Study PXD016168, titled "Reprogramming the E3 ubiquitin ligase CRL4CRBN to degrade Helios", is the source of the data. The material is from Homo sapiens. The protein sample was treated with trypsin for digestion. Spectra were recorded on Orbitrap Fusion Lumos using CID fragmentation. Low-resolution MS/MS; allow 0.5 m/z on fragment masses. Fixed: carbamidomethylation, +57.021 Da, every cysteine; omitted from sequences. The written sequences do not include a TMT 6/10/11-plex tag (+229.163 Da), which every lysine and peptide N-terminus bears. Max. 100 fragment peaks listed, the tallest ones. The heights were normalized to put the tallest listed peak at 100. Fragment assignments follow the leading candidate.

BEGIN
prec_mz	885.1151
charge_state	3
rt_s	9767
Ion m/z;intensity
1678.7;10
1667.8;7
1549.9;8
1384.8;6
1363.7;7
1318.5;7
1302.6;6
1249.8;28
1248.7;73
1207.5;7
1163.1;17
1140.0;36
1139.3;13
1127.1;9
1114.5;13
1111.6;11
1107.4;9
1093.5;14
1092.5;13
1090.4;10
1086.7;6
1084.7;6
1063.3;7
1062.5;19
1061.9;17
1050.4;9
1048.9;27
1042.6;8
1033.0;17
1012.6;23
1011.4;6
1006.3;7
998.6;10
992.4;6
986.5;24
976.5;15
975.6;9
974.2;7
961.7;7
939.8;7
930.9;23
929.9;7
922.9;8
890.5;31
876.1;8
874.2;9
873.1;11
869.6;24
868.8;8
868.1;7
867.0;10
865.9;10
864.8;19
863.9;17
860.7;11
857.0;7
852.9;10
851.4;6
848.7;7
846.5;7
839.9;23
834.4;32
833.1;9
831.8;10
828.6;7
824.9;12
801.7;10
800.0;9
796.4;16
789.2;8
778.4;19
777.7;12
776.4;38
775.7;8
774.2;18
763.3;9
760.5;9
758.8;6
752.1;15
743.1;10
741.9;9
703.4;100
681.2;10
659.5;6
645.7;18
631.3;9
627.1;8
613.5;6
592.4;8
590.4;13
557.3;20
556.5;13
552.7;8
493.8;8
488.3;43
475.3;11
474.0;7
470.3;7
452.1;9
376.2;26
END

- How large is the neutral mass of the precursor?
  A neutral mass of 2652.323 Da follows from (m/z − 1.00728) × 3.

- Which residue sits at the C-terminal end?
  Arginine, i.e. R.

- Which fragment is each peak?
  488.3 is b_6++; 552.7 is b_7++; 557.3 is b_3+; 703.4 is b_10++; 775.7 is y_15++ or y_21+++; 796.4 is b_12++; 824.9 is b_13++; 839.9 is y_16++; 860.7 is b_5+; 890.5 is y_8+; 975.6 is b_6+; 1012.6 is b_16++; 1048.9 is y_19++; 1061.9 is b_17++; 1062.5 is y_10+; 1063.3 is y_10+ isotope; 1086.7 is b_7-H2O+; 1111.6 is b_18++; 1140.0 is b_19++; 1163.1 is y_21++; 1248.7 is y_12+; 1249.8 is y_12+ isotope; 1363.7 is y_13+; 1549.9 is y_15+; 1678.7 is y_16+

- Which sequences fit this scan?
  VIDRFDEGEDGEGDFLVVGSIR (confident)

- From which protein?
  Protein AATF (AATF, Q9NY61), residues 36 to 57.

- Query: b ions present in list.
  b3, b5, b6, b7, b10, b12, b13, b16, b17, b18 and b19.